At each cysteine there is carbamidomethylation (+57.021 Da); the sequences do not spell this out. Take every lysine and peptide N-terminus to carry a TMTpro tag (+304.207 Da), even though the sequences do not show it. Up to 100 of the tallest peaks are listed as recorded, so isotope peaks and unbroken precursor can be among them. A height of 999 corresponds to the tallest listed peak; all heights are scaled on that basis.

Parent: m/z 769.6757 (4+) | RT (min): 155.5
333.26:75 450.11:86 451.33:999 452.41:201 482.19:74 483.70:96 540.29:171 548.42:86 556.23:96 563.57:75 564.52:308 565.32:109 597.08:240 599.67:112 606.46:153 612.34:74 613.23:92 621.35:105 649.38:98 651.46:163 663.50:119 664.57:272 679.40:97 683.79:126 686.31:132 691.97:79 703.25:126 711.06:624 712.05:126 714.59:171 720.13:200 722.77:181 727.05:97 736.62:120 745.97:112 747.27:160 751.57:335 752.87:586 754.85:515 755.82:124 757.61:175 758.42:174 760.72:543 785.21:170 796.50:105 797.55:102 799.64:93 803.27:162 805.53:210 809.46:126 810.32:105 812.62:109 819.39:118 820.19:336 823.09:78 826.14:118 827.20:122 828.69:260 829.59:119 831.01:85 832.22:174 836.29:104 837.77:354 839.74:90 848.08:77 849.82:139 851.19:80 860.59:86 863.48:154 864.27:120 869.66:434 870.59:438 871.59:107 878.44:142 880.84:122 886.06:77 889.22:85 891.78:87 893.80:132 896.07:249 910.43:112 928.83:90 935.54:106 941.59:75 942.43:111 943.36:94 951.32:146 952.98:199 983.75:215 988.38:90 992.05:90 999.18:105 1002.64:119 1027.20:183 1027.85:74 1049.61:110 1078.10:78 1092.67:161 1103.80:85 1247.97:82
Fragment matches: y1 451.33, y1 iso1 452.41, y2 564.52, y2 iso1 565.32, y9++ 612.34, y3 651.46, b11++ 711.06, b12++ 754.85, y12++ 785.21, y13++ 828.69, b14++ 869.66, b16++ 983.75, y16++ 999.18, b17++ 1027.20
First choice: LGSAADFLLDISETDLSSLTASIK 0.99
Cleavages seen: 10 of 23
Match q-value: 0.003
Protein: Filamin-B (FLNB, O75369)
Residues: 1920-1943
Order not shown by the fragments: L1-L8, L9-I11, E13-T14, S18-A21

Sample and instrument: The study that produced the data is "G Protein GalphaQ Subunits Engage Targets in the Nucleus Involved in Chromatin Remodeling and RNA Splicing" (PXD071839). Source species: Homo sapiens. enzyme=trypsin. Acquired on Orbitrap Fusion with CID. The fragment scans are low resolution (about ±0.5 m/z).